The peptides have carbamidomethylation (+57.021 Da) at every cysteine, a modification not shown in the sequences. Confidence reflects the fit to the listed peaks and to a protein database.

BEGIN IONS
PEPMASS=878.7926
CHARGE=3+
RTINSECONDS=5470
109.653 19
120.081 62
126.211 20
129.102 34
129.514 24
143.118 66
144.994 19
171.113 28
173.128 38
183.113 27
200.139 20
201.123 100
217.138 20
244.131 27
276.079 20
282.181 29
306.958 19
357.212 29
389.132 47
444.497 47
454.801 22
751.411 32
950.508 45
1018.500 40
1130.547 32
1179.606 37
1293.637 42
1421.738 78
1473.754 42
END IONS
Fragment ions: y7 at 751.411, y9 +QA at 950.508, y12 +DLD at 1293.637, y13 +K at 1421.738, y19^2 at 1018.500, b2 +LS at 201.123, b4 +VG at 357.212, b2-H2O at 183.113, b3-H2O at 282.181, a2 at 173.128, GI-CO internal at 143.118, GI internal at 171.113, KD internal at 244.131, SADD internal at 389.132, imm. F at 120.081
Interpretation: LSVGIESADDIIKDLDQAFSVVGRS
Reliability: probable, 90%
Mods: none | Elemental formula: C114H188N30O41 | Mass error: +0.4 ppm | Matched intensity: 65% | Backbone bonds with an ion: 7 of 24 | From protein: Cys/Met metabolism PLP-dependent enzyme (Modular protein) (FUT82_05550, A0A0B7GZS7) | Residues: 405-429 | Precursor neutral mass: 2633.356 Da | Order not shown by the fragments: L1-S2, V3-G4, I5-E6, S7-I12, D14-D16, Q17-A18, F19-S25

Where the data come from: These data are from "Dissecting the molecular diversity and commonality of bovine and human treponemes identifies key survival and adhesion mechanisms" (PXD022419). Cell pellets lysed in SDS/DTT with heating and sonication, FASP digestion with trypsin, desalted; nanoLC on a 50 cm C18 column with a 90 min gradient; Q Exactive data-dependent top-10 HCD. Experimental condition: material: cell pellet. Protease used: trypsin. Data were collected on Q Exactive.